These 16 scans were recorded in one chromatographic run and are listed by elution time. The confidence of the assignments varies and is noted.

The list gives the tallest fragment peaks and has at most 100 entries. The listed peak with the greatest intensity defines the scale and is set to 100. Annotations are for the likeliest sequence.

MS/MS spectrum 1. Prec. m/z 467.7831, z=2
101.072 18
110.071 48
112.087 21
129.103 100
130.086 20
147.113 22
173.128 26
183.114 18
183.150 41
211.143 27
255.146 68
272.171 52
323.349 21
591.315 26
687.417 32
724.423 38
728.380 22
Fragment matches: no ion series assigned
Leading candidate: not identified

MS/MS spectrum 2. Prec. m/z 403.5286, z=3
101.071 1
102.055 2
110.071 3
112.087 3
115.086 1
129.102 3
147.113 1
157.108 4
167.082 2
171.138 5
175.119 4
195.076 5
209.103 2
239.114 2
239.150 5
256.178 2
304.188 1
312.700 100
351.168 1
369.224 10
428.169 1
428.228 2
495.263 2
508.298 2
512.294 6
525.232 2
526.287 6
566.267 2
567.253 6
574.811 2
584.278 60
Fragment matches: no ion series assigned
Leading candidate: no peptide assigned

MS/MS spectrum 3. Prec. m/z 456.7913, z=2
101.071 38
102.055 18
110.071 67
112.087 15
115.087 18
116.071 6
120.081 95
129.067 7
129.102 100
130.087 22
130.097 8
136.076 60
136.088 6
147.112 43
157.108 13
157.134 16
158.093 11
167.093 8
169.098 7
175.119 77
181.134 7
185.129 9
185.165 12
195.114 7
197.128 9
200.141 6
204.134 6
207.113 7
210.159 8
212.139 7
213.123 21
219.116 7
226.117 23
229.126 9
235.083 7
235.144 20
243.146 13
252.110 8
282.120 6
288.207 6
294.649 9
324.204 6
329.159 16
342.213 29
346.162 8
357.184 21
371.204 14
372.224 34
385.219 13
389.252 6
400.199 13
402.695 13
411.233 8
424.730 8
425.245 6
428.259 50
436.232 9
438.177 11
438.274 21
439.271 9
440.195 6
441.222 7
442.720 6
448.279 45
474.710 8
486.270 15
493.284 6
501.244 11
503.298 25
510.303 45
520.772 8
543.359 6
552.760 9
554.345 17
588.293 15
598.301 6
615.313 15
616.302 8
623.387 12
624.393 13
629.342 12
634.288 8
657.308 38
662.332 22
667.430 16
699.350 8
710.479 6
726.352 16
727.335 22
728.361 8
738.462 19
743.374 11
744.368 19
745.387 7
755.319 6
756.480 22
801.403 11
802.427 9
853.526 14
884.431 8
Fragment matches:
mz,ion
175.119,y1
543.359,y5
756.480,y7
554.345,b5
667.430,b6
738.462,b7
157.108,y1-H2O
158.093,y1-NH3
229.126,y2-NH3
342.213,y3-NH3
448.279,p-NH3++
112.087,Imm-R-NH3
Leading candidate: RNVAIIAR
Match confidence: 65%
Likely co-fragmented peptide: NKVPALQENPQK (3+, m/z 455.92): y1 147.112, b2 243.146, y3 372.224, b4 439.271, y4 486.270, b5 510.303, y5 615.313, b6 623.387, y6 743.374

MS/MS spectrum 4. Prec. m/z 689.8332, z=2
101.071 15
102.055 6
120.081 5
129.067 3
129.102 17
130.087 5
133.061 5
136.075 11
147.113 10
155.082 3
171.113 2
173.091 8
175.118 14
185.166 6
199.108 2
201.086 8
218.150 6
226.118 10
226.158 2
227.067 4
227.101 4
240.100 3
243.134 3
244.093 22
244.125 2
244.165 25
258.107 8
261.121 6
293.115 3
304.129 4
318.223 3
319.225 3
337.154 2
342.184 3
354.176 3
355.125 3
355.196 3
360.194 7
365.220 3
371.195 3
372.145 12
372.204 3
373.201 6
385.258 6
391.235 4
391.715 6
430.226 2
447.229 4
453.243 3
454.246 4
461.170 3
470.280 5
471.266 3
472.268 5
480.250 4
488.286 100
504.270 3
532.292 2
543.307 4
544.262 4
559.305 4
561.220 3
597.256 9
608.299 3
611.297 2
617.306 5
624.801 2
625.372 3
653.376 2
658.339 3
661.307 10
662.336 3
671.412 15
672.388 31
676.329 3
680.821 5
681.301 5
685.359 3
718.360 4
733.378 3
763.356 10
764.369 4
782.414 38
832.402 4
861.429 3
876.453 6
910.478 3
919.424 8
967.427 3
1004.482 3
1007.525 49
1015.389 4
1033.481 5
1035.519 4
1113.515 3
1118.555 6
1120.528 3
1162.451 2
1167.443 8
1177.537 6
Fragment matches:
mz,ion
175.118,y1
685.359,y7
782.414,y8
391.715,y8++
910.478,y9
1007.525,y10
504.270,y10++
244.093,b2
372.145,b3
597.256,b5
447.229,y9-NH3++
1118.555,y11-NH3
227.067,b2-NH3
355.125,b3-NH3
680.821,p-H2O++
258.107,int DAA
354.176,int QQP
101.071,Imm-Q
Leading candidate: DQQPQPPVGDAAR
Match confidence: 60%

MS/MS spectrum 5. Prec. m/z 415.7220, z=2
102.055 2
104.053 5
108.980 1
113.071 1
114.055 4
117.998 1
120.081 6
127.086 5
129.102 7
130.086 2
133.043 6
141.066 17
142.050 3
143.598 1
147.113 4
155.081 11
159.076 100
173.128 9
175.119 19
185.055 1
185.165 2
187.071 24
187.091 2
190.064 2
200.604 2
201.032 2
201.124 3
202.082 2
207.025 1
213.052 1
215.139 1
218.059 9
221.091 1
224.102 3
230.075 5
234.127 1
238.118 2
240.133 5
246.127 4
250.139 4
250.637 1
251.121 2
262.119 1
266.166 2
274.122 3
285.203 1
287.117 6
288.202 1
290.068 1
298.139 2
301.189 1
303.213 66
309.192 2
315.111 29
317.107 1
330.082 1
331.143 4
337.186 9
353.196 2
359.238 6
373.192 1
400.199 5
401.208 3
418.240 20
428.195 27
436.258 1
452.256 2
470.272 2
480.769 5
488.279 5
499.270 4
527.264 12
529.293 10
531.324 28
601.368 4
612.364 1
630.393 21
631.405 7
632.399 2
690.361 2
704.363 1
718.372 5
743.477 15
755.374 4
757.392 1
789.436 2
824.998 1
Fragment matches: no ion series assigned
Leading candidate: none found

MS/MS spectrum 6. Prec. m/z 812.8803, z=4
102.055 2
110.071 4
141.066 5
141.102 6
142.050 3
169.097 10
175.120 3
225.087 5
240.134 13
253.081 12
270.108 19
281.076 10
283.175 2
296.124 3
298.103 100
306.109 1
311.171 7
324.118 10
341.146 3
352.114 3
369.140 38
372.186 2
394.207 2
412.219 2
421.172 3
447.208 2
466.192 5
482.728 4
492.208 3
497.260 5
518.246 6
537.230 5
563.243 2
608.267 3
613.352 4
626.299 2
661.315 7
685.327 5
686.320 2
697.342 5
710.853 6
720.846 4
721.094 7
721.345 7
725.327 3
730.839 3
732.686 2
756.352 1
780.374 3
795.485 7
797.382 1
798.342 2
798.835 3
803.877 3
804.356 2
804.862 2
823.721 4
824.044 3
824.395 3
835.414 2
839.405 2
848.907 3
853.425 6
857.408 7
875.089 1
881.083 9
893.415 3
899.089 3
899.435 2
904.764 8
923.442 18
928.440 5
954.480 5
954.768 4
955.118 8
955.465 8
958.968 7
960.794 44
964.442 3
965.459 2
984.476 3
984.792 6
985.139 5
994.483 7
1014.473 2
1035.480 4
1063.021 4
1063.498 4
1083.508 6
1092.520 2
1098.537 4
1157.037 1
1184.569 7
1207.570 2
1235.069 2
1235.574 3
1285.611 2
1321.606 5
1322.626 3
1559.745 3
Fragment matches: no ion series assigned
Leading candidate: no confident match

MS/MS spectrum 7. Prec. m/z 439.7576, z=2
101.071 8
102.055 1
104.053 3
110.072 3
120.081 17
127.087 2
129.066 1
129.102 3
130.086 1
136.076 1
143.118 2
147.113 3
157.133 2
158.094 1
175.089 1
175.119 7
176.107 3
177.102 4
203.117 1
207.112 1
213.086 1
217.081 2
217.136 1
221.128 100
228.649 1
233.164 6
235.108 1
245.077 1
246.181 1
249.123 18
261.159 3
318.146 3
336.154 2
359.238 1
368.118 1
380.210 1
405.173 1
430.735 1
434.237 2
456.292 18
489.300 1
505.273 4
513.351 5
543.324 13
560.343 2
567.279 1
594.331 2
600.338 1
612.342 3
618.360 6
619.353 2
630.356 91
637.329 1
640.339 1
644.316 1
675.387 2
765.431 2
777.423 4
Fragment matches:
mz,ion
175.119,y1
434.237,y4
505.273,y5
618.360,y6
765.431,y7
261.159,b2
158.094,y1-NH3
600.338,y6-H2O
233.164,a2
120.081,Imm-F
Leading candidate: IFIAGTTR
Match confidence: 85%
Error: -1.7 ppm
Likely co-fragmented peptide: TFSSPLAR (2+, m/z 439.74): b2 249.123, b3 336.154, y3 359.238, y4 456.292, y5 543.324, y6 630.356, y7 777.423

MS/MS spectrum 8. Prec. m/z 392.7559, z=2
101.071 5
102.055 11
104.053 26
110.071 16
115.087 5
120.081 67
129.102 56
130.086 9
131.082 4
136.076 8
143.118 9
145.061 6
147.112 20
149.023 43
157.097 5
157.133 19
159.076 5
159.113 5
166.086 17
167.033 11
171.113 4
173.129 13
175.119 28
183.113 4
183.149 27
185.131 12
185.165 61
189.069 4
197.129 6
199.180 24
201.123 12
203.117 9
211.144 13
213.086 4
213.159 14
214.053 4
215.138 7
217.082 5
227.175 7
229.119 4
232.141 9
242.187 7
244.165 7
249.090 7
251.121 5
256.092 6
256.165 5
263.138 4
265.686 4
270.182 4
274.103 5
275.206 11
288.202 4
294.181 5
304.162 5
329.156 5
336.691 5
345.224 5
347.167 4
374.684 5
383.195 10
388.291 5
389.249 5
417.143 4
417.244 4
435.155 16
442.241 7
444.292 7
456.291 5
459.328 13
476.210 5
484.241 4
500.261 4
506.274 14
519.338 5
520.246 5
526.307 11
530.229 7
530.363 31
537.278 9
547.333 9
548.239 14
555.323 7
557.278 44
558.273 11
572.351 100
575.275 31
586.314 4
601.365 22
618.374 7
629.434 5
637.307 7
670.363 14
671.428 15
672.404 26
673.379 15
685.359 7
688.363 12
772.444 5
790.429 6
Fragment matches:
mz,ion
175.119,y1
288.202,y2
345.224,y3
444.292,y4
572.351,y6
213.159,b2
270.182,b3
555.323,y6-NH3
185.165,a2
242.187,a3
Leading candidate: LVGAVGLR
Match confidence: 60%
Other candidates: LVQVGIR, 20%; IVGGLIGR, 10%
Different peptides fit this precursor.
Likely co-fragmented peptide: TM[Oxidation]ADLVAALKK (3+, m/z 392.89): y1 147.112, b2 249.090, y2 275.206, y3 388.291, b4 435.155, y4 459.328, y5 530.363, b5 548.239, y6 629.434

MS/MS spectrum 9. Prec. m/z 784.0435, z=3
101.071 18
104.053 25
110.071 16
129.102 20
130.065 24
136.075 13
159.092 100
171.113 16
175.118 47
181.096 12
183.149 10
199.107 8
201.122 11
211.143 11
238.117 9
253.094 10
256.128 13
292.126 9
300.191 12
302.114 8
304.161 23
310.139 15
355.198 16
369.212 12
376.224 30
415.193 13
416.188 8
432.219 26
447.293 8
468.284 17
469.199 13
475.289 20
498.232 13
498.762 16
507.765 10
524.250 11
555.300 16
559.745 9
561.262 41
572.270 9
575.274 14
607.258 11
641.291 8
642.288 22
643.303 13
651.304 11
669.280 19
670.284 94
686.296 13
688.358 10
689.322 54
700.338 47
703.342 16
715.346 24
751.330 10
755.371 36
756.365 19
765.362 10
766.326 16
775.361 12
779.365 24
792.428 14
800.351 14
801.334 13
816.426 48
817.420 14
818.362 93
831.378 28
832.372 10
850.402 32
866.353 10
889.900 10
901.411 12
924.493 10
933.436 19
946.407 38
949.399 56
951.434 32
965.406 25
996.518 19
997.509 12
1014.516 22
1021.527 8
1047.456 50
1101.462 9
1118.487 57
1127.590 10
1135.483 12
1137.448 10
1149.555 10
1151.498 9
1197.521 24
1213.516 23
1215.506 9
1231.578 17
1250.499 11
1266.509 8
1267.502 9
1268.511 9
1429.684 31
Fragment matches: no ion series assigned
Leading candidate: none found
Part of the spectrum fits: IGEVHDGAATM[Oxidation]DWMEQEQER (3+, m/z 783.33): b2 171.113, y1 175.118, y2 304.161, y3 432.219, y4 561.262, y5 689.322, b8 779.365, y6 818.362, b9 850.402, y7 949.399, y8 1135.483, b12 1213.516

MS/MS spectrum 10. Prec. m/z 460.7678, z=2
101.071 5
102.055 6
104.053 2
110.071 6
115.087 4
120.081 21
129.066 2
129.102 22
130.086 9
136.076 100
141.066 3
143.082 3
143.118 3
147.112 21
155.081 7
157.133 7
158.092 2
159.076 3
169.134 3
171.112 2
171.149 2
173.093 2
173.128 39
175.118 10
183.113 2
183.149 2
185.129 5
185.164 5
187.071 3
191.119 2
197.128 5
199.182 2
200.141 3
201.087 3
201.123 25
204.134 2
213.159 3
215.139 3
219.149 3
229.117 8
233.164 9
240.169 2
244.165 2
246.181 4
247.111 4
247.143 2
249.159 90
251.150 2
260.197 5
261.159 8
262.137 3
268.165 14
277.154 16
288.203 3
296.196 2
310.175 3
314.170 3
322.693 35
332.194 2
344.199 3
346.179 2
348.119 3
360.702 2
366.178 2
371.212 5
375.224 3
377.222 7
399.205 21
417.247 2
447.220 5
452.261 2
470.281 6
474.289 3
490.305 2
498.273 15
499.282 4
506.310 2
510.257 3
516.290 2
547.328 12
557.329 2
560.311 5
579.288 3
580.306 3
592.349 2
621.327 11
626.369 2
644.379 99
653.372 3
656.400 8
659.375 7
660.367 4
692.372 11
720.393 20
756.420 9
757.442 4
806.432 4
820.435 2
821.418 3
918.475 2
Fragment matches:
mz,ion
147.112,y1
246.181,y2
377.222,y3
490.305,y4
547.328,y5
644.379,y6
322.693,y6++
277.154,b2
129.102,y1-H2O
130.086,y1-NH3
249.159,a2
143.118,int GI-CO
155.081,int PG
171.112,int GI
268.165,int LPG
344.199,int IMV
399.205,int PGIM
498.273,int PGIMV
104.053,Imm-M
136.076,Imm-Y
Leading candidate: YLPGIMVK
Match confidence: 95%
Error: +1.0 ppm

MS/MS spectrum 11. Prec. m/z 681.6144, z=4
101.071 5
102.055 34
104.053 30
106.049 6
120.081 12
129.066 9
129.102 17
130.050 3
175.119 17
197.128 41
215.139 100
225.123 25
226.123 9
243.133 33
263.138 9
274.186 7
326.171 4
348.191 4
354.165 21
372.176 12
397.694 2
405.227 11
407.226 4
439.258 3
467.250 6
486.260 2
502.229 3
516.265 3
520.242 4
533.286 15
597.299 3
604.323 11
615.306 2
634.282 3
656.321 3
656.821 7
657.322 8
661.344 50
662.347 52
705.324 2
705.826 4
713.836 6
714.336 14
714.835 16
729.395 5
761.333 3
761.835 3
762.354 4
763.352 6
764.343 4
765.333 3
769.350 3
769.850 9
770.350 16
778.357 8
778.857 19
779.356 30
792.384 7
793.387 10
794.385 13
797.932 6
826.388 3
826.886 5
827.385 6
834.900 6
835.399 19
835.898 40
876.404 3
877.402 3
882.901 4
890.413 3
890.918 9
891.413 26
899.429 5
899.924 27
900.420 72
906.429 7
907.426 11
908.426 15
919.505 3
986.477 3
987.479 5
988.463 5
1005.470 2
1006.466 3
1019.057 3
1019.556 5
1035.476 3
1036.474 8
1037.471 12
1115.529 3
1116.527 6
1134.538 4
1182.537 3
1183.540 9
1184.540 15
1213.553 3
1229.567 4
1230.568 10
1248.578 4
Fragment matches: no ion series assigned
Leading candidate: unidentified
Part of the spectrum fits: EIELEDKFENMGAQMVR (3+, m/z 680.32): y1 175.119, b2 243.133, y2 274.186, b3 372.176, y3 405.227, y4 533.286, y5 604.323, y6 661.344, y7 792.384, y8 906.429, y9 1035.476, y10 1182.537

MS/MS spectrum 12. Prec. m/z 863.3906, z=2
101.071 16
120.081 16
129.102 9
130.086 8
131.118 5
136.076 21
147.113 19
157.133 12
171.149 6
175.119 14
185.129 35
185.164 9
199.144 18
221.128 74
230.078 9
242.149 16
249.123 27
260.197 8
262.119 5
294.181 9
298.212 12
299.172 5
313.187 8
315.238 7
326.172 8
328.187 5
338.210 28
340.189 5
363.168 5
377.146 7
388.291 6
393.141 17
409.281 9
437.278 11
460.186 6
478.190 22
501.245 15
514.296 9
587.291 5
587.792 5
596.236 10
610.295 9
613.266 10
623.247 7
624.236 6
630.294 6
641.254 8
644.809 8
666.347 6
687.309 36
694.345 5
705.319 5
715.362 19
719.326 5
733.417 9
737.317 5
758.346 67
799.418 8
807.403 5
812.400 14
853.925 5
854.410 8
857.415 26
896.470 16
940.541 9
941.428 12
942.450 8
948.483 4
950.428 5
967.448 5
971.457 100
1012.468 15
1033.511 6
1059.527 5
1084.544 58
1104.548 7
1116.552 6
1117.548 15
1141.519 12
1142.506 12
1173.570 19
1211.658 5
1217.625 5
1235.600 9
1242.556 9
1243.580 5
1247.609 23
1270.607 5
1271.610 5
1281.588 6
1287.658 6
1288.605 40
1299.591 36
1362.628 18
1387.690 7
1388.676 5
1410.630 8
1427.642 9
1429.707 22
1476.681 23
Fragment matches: no ion series assigned
Leading candidate: no peptide assigned
Part of the spectrum fits: TFNDYINVAGEYYR (2+, m/z 862.89): y1 175.119, b2 249.123, b3 363.168, b4 478.190, y3 501.245, b5 641.254, y5 687.309, y6 758.346, y7 857.415, b8 967.448, y8 971.457, y9 1084.544, y10 1247.609, y11 1362.628, y12 1476.681

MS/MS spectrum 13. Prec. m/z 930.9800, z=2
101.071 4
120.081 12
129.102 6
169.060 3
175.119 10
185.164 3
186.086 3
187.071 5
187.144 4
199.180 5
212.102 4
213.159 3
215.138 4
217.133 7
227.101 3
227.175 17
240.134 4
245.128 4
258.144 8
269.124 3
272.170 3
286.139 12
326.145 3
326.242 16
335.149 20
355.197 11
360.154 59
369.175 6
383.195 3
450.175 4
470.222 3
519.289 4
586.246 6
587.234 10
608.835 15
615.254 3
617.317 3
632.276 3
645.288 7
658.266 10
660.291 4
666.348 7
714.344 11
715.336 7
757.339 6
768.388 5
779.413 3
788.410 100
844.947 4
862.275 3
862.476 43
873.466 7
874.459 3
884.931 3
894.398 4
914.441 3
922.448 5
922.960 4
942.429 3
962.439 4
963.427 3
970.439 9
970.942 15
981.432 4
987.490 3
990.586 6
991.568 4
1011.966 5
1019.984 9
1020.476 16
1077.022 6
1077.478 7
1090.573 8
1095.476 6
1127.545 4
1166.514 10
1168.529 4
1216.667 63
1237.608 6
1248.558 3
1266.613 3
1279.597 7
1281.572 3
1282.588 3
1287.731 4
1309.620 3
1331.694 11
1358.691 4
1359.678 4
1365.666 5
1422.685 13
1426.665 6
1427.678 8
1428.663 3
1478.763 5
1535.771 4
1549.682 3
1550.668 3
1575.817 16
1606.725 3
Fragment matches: no ion series assigned
Leading candidate: unidentified
Part of the spectrum fits: EGVTMNTGTADFGGQTIVGDNNLFLANSHVAHDC[Carbamidomethyl]R (4+, m/z 930.43): y1 175.119, b2 187.071, b3 286.139, y2 335.149, y3 450.175, y4 587.234, y6 757.339, y7 894.398, y8 981.432, y9 1095.476, y10 1166.514, y11 1279.597, y12 1426.665

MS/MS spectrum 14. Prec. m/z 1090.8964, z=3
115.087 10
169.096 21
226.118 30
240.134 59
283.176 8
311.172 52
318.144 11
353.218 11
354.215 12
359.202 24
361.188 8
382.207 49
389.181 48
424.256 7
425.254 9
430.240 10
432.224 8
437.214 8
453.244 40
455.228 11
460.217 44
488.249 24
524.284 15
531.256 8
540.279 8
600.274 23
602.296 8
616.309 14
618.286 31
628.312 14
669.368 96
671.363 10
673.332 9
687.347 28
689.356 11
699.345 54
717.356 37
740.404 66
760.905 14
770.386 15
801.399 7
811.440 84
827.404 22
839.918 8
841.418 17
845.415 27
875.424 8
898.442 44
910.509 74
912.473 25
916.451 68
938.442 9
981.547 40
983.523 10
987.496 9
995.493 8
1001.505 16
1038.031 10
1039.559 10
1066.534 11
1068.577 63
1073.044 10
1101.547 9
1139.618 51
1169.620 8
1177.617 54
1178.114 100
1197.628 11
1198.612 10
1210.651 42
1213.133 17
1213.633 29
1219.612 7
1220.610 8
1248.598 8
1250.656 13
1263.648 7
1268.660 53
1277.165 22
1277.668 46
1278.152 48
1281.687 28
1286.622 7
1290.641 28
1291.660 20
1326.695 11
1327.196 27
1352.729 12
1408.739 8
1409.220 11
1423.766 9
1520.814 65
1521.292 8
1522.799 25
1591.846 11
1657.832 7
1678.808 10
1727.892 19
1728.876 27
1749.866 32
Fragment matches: no ion series assigned
Leading candidate: unassigned

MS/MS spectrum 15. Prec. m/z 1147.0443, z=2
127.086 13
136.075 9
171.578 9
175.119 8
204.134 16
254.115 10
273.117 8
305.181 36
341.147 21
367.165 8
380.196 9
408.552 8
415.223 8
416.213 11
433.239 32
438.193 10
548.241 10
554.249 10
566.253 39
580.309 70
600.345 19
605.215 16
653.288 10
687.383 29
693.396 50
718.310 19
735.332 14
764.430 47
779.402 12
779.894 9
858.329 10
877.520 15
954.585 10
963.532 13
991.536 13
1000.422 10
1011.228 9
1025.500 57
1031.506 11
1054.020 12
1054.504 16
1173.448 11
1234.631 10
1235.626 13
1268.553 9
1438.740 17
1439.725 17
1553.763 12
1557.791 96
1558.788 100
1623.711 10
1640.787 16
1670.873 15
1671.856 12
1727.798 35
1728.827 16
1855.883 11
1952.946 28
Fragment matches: no ion series assigned
Leading candidate: no reliable match

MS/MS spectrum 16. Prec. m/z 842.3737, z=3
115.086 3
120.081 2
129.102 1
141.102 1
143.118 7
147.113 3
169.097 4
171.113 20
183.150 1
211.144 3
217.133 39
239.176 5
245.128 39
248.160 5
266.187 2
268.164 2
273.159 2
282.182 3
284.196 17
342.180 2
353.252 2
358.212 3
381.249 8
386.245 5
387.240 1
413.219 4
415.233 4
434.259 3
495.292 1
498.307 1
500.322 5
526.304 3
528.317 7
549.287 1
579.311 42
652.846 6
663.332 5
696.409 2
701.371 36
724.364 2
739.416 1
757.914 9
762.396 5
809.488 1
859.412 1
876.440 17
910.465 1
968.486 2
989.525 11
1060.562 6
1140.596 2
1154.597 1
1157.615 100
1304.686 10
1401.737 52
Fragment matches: no ion series assigned
Leading candidate: unassigned
Part of the spectrum fits: GLLPFPAINVNDSVTK (2+, m/z 842.97): y1 147.113, b2 171.113, y2 248.160, b3 284.196, b4 381.249, y4 434.259, b5 528.317, y5 549.287, y6 663.332, b7 696.409, y7 762.396, b8 809.488, y8 876.440, y9 989.525, y10 1060.562, y11 1157.615, y12 1304.686, y13 1401.737

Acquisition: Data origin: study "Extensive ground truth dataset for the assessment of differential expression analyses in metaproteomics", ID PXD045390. Enzyme: trypsin. Acquired on Orbitrap Exploris 480 with HCD.